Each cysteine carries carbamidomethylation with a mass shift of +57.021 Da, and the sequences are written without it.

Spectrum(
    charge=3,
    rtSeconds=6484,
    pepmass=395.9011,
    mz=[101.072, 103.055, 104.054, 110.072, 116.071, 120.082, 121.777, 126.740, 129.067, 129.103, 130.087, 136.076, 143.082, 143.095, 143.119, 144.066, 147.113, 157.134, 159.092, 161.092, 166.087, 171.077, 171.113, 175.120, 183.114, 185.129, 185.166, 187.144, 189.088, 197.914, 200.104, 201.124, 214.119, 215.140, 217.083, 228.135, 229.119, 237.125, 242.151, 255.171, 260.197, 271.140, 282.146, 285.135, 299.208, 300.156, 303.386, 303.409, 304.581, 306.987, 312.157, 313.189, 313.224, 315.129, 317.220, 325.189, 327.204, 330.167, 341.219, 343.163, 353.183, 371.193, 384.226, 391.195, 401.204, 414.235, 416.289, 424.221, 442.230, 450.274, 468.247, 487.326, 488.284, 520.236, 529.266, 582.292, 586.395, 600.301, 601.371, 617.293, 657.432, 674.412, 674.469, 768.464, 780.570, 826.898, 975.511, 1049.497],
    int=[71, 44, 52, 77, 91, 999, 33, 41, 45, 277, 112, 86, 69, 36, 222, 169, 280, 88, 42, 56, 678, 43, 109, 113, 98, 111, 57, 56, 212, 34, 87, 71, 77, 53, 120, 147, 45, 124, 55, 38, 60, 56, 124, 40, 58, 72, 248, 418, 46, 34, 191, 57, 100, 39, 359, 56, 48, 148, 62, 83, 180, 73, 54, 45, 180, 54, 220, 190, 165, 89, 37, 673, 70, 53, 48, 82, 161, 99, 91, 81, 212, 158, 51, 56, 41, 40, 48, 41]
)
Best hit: DTIAQAVAVGLK (secure, 99%)
Chemical formula: C52H92N14O17 | Monoisotopic mass: 1184.6765 Da | Bond coverage: 10 of 11 | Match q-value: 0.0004 | From protein: Trifunctional enzyme subunit alpha, mitochondrial (Mtpalpha, Q9V397) | Protein positions: 532-543 | Measured neutral mass: 1184.681 Da | Order not fixed by the main ion series: D1-T2
Fragment annotation: 101.072 = immonium Q, 129.103 = y1-H2O, 130.087 = y1-NH3, 147.113 = y1, 189.088 = a2, 217.083 = b2, 228.135 = internal-AVG, 242.151 = internal-AVA, 260.197 = y2, 271.140 = internal-AQA, 299.208 = y3-H2O, 312.157 = b3-H2O, 313.189 = internal-IAQ, 317.220 = y3, 327.204 = internal-VAVG, 330.167 = b3, 341.219 = internal-AVAV, 384.226 = internal-IAQA, 401.204 = b4, 414.235 = internal-TIAQ, 416.289 = y4, 487.326 = y5, 529.266 = b5, 582.292 = b6-H2O, 586.395 = y6, 600.301 = b6, 657.432 = y7, 768.464 = y8-NH3

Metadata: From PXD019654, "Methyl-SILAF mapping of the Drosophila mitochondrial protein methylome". Taxon: Drosophila melanogaster. Digest: trypsin. Peptides were fragmented with HCD.